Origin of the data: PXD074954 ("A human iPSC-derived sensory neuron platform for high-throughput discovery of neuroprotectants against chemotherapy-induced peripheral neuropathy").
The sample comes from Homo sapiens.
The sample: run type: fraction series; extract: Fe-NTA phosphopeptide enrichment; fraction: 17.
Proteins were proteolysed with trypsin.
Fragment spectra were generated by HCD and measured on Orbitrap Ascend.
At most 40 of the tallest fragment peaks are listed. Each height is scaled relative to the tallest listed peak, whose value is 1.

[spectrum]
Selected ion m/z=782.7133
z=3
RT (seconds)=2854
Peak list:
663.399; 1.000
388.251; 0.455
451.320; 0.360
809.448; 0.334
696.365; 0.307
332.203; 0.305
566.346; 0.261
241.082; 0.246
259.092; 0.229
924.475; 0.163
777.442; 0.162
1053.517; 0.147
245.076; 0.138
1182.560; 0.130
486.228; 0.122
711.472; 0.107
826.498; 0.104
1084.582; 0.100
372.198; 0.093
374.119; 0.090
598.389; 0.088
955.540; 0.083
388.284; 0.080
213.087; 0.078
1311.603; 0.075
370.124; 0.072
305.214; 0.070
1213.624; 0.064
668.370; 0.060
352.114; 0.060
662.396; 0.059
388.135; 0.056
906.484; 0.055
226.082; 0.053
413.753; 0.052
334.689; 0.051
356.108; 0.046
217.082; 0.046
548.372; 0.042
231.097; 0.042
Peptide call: [+304.2071]-T[+79.9663]PLLDEEEEENPDK[+304.2071], probability 0.99
PTMs: a TMTpro tag on the N-terminus, phosphorylation on T1 and a TMTpro tag on K14
Monoisotopic mass: 2345.1173 Da
Mass error: +0.3 ppm
Share of listed intensity explained: 84%
Cleavages seen: 12 of 13
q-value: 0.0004
Species: Homo sapiens
Residues the ladder does not order: P2-L3
Peak assignments:
* 213.087 = PD internal
* 217.082 = DE-CO internal
* 231.097 = EE-CO internal
* 241.082 = EE-H2O internal
* 245.076 = DE internal
* 259.092 = EE internal
* 305.214 = whole tag
* 332.203 = y3 2+
* 356.108 = DEE-H2O internal
* 370.124 = EEE-H2O internal
* 374.119 = DEE internal
* 388.135 = EEE internal
* 451.320 = y1
* 486.228 = b1
* 566.346 = y2
* 598.389 = b3-H3PO4
* 663.399 = y3
* 668.370 = a3
* 696.365 = b3
* 711.472 = b4-H3PO4
* 777.442 = y4
* 809.448 = b4
* 826.498 = b5-H3PO4
* 906.484 = y5
* 924.475 = b5
* 955.540 = b6-H3PO4
* 1053.517 = b6
* 1084.582 = b7-H3PO4
* 1182.560 = b7
* 1213.624 = b8-H3PO4
* 1311.603 = b8